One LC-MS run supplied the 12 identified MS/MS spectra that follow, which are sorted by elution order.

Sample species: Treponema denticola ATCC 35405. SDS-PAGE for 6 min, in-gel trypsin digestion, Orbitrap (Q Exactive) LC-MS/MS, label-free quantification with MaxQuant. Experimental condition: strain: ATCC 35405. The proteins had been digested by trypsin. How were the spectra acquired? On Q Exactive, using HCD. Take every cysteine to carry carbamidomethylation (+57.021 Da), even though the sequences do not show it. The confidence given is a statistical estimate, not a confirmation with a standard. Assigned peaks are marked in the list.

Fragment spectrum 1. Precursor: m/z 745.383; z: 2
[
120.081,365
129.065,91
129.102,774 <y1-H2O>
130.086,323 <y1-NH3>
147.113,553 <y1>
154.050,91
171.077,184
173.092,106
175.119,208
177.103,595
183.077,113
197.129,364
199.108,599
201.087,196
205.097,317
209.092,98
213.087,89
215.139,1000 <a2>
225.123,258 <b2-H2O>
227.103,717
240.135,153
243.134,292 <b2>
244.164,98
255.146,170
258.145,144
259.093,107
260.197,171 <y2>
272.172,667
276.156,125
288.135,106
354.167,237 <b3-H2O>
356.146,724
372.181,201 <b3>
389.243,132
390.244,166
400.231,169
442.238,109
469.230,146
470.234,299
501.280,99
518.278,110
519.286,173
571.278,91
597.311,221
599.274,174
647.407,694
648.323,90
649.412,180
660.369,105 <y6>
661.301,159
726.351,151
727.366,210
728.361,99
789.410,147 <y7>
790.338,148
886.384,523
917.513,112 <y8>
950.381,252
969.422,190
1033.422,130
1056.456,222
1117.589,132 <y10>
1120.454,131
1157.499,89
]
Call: EIEAEKENNTALK with an M+1 precursor
How sure: confident, 99%
Lower-ranked matches: n/a

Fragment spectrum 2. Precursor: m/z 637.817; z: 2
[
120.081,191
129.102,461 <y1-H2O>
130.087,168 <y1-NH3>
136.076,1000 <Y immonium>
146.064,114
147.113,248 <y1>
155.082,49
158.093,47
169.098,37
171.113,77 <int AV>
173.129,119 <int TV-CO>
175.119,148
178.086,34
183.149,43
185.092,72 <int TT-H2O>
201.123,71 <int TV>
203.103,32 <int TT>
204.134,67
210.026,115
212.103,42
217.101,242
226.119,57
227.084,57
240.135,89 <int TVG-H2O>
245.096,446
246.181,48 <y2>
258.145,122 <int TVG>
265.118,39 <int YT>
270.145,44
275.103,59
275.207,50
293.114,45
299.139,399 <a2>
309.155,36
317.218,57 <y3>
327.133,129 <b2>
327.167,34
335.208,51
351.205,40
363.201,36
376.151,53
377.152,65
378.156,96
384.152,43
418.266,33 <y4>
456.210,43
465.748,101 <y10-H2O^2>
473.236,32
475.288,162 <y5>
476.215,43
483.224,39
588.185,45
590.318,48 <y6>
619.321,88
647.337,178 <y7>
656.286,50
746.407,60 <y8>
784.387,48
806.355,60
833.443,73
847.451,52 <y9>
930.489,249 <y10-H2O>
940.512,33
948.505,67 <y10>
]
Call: YYTTVGN[Deamidated]GTAVK
How sure: confident, 99%
Lower-ranked matches: n/a

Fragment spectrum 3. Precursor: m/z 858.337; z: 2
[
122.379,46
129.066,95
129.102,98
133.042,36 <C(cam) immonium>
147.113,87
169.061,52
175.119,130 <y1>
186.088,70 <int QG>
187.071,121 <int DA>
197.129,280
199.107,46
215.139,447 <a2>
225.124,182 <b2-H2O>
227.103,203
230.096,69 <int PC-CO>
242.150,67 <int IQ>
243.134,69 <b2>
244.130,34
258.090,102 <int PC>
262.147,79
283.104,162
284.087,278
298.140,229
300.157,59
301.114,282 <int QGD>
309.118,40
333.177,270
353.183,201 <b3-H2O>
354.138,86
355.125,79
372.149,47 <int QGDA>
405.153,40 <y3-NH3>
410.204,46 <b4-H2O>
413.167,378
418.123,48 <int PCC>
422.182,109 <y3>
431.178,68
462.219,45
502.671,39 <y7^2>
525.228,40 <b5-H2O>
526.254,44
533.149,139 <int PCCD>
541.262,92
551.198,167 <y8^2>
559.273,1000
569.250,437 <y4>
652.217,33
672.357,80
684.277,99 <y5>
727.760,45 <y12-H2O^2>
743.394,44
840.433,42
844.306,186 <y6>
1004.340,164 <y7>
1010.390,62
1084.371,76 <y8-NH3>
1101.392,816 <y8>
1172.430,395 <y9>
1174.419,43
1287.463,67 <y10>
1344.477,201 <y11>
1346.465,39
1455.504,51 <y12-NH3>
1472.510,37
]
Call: EIQGDAPCCDFCSR with an M+1 precursor
How sure: confident, 99%
Lower-ranked matches: n/a

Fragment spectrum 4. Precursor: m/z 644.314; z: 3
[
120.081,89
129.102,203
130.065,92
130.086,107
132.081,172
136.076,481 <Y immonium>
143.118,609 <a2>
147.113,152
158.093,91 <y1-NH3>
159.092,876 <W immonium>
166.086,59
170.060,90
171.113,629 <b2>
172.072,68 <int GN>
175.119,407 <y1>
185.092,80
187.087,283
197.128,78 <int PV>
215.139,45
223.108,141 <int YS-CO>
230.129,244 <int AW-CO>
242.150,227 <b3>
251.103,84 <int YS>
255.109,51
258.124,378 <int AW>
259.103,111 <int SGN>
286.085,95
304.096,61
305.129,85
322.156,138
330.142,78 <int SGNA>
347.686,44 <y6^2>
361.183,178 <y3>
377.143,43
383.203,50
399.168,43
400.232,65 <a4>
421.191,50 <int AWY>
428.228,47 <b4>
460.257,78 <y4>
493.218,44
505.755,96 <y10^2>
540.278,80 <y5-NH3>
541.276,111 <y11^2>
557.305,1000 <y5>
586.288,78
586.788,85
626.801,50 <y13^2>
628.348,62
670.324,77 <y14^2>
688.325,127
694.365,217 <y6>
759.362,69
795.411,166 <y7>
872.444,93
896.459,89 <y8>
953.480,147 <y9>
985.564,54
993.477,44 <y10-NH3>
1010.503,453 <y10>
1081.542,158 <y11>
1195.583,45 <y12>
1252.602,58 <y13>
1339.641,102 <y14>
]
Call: AVAWYSGNAGGTTHPVGER with an M+1 precursor
How sure: confident, 99%
Lower-ranked matches: n/a

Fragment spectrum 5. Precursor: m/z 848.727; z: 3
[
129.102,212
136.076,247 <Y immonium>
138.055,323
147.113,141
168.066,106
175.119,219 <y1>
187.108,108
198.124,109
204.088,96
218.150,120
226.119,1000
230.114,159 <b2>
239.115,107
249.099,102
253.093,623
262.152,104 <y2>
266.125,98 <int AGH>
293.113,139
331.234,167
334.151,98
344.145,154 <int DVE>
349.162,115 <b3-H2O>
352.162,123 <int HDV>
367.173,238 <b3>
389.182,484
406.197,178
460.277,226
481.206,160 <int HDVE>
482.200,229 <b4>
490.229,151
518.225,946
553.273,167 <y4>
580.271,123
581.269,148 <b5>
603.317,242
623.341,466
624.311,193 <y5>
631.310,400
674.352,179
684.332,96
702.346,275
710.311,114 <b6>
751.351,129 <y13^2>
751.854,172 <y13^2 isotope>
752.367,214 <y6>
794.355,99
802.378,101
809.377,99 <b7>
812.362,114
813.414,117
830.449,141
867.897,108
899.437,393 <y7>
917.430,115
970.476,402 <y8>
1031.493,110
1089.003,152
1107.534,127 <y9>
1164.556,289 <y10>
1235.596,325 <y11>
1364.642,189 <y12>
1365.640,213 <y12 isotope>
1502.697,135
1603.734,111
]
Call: TQHDVEVMTHEAGHAFQAYQSR with an M+2 precursor
How sure: confident, 99%
Lower-ranked matches: n/a

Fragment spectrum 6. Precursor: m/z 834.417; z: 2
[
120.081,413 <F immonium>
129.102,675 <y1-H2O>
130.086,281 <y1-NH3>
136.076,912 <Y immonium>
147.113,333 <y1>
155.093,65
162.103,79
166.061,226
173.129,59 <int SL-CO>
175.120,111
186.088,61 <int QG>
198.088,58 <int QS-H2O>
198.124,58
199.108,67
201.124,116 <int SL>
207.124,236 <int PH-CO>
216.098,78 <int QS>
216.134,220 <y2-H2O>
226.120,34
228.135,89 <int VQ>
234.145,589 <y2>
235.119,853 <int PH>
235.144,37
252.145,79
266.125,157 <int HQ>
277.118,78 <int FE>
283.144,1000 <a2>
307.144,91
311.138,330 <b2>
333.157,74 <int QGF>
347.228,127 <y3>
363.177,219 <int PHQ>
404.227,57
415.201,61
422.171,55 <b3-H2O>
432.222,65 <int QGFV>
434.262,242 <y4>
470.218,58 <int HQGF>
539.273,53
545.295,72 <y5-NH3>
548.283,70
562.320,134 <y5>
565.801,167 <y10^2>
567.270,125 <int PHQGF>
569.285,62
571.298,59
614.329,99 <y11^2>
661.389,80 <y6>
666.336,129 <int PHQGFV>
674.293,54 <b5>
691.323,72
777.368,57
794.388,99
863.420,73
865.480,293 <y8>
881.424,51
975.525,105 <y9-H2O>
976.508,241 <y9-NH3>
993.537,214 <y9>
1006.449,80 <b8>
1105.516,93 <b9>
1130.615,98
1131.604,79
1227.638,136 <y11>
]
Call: YFEPHQGFVQSLSK with an M+1 precursor
How sure: confident, 99%
Lower-ranked matches: n/a

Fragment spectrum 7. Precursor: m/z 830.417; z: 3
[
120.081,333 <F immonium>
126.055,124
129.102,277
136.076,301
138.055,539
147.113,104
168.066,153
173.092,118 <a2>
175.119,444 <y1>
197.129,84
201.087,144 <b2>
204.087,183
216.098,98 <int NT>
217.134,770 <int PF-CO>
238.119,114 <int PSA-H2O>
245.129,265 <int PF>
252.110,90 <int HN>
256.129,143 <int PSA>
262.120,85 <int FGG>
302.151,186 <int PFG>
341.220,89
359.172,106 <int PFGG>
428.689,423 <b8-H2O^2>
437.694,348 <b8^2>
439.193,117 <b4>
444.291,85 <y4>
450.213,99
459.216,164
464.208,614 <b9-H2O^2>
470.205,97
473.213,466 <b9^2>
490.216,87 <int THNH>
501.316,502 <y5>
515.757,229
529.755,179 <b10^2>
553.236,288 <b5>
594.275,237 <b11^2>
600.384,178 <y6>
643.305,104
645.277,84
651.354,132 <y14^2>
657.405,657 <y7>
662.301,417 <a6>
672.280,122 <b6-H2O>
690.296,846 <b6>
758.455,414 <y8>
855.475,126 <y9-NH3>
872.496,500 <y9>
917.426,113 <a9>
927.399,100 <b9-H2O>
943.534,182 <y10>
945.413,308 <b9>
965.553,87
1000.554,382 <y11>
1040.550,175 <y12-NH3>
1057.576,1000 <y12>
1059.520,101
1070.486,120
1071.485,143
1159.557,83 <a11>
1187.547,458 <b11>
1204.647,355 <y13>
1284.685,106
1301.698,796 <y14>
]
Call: AETHNHPSAIEPFGGANTGVGGVIR with an M+1 precursor
How sure: confident, 99%
Lower-ranked matches: n/a

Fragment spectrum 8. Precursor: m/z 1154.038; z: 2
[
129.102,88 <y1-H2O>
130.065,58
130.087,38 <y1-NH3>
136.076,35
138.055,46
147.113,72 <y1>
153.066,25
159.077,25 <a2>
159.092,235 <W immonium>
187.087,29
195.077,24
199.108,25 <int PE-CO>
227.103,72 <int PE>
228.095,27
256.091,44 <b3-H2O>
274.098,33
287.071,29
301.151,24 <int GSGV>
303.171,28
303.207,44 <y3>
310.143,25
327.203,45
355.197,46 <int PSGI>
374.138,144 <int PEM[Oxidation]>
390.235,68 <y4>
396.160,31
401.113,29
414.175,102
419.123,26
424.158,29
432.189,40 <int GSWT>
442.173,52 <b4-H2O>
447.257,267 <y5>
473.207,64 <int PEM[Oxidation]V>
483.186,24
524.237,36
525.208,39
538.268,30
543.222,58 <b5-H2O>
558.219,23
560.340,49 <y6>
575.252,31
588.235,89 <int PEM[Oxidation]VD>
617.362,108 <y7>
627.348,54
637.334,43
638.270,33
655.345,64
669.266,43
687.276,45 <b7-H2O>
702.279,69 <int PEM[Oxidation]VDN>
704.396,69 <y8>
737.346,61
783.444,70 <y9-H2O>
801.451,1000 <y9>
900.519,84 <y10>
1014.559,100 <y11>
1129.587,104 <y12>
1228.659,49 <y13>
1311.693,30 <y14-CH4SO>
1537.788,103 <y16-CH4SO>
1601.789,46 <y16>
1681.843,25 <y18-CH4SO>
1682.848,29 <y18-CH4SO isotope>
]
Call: EGSWTGSPEM[Oxidation]VDNVPSGIGSGVK with an M+1 precursor
How sure: confident, 98%
Lower-ranked matches: n/a

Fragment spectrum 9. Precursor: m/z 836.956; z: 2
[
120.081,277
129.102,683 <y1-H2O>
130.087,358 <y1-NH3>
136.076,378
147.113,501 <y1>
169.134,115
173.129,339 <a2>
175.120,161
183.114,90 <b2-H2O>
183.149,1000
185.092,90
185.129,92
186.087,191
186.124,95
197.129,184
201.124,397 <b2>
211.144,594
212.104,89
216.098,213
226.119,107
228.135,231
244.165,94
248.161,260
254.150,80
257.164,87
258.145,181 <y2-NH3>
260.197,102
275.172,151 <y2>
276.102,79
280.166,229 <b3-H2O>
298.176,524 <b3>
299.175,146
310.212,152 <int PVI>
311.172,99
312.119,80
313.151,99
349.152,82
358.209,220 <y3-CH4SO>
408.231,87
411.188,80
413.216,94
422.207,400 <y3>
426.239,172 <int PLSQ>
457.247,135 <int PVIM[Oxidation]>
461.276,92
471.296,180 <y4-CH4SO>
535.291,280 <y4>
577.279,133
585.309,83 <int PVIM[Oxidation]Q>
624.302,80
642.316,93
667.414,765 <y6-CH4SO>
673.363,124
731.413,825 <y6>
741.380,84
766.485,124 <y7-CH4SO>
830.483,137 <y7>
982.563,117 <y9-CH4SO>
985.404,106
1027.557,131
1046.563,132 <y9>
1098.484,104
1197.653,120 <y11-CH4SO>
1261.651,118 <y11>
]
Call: SLPLSQSEVPVIM[Oxidation]QK with an M+1 precursor
How sure: confident, 99%
Lower-ranked matches: n/a

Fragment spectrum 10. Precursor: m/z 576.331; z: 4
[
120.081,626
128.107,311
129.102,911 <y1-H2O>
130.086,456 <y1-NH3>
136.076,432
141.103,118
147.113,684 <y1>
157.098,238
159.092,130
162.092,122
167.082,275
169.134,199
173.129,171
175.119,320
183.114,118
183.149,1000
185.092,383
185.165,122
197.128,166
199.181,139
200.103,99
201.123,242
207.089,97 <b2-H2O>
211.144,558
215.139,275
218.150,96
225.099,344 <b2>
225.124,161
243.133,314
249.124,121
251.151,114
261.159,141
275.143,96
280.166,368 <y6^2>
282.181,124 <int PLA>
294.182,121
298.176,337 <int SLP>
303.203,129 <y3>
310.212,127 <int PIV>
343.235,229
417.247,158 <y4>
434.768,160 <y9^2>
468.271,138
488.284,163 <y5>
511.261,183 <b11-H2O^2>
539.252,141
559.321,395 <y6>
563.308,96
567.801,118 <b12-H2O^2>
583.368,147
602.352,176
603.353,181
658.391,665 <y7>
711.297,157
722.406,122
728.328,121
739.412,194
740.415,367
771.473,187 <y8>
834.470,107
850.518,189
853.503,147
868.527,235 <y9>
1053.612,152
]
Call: HSTGGVGDKLSLPLAPIVAANGVK with an M+1 precursor
How sure: confident, 99%
Lower-ranked matches: n/a

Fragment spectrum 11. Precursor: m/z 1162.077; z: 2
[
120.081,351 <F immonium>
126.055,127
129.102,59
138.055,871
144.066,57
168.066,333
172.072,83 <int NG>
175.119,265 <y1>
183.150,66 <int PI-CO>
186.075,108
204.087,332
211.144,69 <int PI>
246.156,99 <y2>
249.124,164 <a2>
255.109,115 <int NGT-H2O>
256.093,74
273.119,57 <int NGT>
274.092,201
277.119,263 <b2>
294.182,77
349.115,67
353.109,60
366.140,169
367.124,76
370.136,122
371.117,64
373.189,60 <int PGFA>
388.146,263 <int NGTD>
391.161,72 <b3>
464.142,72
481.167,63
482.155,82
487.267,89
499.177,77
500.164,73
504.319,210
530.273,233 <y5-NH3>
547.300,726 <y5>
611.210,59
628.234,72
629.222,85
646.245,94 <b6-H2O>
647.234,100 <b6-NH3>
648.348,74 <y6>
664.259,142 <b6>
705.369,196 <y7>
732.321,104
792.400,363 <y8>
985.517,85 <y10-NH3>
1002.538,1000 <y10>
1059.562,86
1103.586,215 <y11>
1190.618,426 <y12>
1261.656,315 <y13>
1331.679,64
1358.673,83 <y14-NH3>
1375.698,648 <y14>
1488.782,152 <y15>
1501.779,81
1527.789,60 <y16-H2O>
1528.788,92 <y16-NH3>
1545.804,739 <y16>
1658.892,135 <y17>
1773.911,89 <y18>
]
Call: FENGTDIGINASTPISGTPGFAR with an M+1 precursor
How sure: confident, 99%
Lower-ranked matches: n/a

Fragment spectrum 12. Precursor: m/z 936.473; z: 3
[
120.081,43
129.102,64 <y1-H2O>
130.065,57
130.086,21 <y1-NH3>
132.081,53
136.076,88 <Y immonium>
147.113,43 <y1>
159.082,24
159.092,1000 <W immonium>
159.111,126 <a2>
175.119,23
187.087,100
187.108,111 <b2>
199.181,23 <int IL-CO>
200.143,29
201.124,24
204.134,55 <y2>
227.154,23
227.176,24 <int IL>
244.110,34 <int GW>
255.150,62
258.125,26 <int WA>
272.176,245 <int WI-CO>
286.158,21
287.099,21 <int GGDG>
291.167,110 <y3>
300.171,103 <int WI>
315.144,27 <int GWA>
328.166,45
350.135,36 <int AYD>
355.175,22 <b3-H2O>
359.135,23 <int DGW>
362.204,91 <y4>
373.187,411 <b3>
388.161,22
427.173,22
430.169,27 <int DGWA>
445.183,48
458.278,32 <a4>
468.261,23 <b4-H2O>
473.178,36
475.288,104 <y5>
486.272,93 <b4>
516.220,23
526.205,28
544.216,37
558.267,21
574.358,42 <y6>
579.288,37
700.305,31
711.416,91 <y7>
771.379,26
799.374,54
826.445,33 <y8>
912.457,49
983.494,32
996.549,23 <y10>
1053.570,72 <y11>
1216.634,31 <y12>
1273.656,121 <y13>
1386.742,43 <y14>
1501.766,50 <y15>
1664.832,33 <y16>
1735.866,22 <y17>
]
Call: SVWILGGDGWAYDIGYGGLDHVLASGK with an M+1 precursor
How sure: confident, 99%
Lower-ranked matches: n/a